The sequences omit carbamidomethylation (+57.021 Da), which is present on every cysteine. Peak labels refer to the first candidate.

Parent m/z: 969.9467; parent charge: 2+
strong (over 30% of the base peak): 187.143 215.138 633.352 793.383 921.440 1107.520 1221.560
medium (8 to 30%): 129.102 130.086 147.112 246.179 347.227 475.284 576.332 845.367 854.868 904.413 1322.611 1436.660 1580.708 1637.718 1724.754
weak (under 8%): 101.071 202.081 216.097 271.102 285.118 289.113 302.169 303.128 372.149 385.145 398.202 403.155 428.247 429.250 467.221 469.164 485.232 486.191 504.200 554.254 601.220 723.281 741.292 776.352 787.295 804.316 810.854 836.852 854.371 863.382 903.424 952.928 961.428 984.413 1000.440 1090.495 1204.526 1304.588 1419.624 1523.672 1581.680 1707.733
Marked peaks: 147.112: y1 +K, 246.179: y2 +V, 347.227: y3 +T, 475.284: y4 +Q, 576.332: y5 +T, 633.352: y6 +G, 793.383: y7 +C, 921.440: y8 +Q, 1107.520: y9 +W, 1221.560: y10 +N, 1322.611: y11 +T, 1436.660: y12 +N, 1523.672: y13 +S, 1580.708: y14 +G, 1637.718: y15 +G, 1724.754: y16 +S, 215.138: b2 +TI, 302.169: b3 +S, 129.102: y1-H2O, 130.086: y1-NH3, 776.352: y7-NH3, 903.424: y8-H2O, 904.413: y8-NH3, 1090.495: y9-NH3, 1204.526: y10-NH3, 1304.588: y11-H2O, 1419.624: y12-NH3, 810.854: y15-NH3^2, 1707.733: y16-NH3, 854.371: y16-NH3^2, 398.202: b5-H2O, 485.232: b6-H2O, 1000.440: b10-H2O, 187.143: a2, 961.428: p-NH3^2, 202.081: internal SN, 216.097: internal NT, 285.118: internal SNT-H2O, 289.113: internal SGGS, 303.128: internal SNT, 101.071: imm. Q, 854.868: y16-NH3^2 13C
First choice: TISGGSNTNWQCGTQTVK [high]
Error: -5.8 ppm
Share of listed intensity explained: 86%
Bond coverage: 16 of 17
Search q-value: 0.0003
Residues the ladder does not order: T1-I2

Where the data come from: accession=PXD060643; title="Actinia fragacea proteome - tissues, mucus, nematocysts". organism=Actinia fragacea. Protein cleavage by trypsin. Note that the instrument was Q Exactive HF.